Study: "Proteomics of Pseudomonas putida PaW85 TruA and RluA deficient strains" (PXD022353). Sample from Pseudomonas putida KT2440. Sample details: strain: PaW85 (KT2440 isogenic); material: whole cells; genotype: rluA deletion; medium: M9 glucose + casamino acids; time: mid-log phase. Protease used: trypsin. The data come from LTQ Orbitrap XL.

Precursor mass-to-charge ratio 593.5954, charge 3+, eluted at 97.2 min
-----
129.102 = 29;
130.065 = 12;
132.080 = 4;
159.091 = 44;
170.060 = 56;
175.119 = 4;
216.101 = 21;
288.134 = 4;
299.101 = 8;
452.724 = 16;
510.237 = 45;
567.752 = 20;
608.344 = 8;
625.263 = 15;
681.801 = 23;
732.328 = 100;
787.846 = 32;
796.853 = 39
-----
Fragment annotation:
| m/z | ion |
|---|---|
| 175.119 | y1 |
| 452.724 | y7^2+ |
| 510.237 | y8^2+ |
| 567.752 | y9^2+ |
| 625.263 | y10^2+ |
| 681.801 | y11^2+ |
| 732.328 | y12^2+ |
| 796.853 | y13^2+ |
| 787.846 | y13-H2O^2+ |
| 288.134 | a2 |
| 159.091 | immonium W |
Leading candidate: WETLDDDRENGC(cam)IR
Posterior probability: 99%
Alternative assignments: nothing close
Modifications: carbamidomethylation on C12 | Formula: C72H111N23O28S | Theoretical neutral mass: 1777.7690 Da | Precursor mass error: -2.6 ppm | Intensity explained: 71% | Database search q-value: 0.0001 | Species: Pseudomonas putida | Stretches of unproven order: R8-I13